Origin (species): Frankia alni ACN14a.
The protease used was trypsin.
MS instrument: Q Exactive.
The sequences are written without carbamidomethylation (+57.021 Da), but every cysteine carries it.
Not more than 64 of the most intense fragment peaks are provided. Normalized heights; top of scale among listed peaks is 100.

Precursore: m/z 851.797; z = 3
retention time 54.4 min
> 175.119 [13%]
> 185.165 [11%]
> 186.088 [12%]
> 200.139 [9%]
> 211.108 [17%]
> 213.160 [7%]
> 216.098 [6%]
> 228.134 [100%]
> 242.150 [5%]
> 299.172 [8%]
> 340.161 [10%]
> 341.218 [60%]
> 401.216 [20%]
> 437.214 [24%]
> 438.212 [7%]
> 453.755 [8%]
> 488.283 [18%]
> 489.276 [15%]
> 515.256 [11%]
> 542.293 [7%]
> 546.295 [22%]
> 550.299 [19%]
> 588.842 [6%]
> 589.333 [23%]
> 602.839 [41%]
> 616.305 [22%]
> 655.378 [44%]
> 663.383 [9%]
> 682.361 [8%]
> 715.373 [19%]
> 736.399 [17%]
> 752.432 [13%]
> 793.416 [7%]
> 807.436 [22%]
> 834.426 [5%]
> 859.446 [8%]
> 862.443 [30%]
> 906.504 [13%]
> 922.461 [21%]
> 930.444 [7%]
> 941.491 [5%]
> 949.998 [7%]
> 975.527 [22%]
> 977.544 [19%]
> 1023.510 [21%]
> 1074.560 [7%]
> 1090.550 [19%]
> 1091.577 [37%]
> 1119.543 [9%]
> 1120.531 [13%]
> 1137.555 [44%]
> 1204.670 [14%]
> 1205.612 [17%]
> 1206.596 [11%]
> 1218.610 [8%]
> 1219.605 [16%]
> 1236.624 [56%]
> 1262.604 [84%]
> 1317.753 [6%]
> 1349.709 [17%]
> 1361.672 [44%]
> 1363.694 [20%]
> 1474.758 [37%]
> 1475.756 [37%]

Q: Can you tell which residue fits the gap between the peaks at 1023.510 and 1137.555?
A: The interval measures 114.045 and matches asparagine (N), residue mass 114.043.

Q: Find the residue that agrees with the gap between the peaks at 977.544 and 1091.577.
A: It works out to 114.033, which fits asparagine (N) (residue mass 114.043).

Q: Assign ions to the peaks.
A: y5 488.28; y6 +T 589.33; y7 +F 736.40; y8 +A 807.44; y9 +D 922.46; y10 +T 1023.51; y11 +N 1137.56; y12 +V 1236.62; y13 +I 1349.71; y19 2+ 950.00; b2 +AN 186.09; b3 +L 299.17; b5 +KD 542.29; b6 +L 655.38; b7 +P 752.43; b9 +PG 906.50; b9 2+ 453.76; b10 +A 977.54; b10 2+ 489.28; b11 +N 1091.58; b11 2+ 546.30; b12 +L 1204.67; b12 2+ 602.84; b13 +I 1317.75; y11-H2O 1119.54; y11-NH3 1120.53; y12-H2O 1218.61; y12-NH3 1219.61; y19-NH3 2+ 941.49; b11-NH3 1074.56; IV-CO internal 185.17; IV internal 213.16; NT internal 216.10; PGAN internal 340.16; PPGAN internal 437.21; PPGANL internal 550.30

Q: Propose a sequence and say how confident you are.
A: ANLKDLPPGANLIVNTDAFTGGNLK - very strong, 99%
Likely also present: VQLVGDDLFVTNPER (2+, m/z 851.44): y1 175.12; b2 228.13; b3 341.22; y3 401.22; y4 515.26; y5 616.31; y6 715.37; y7 862.44; y8 975.53; y9 1090.55; y11 1262.60; y12 1361.67; y13 1474.76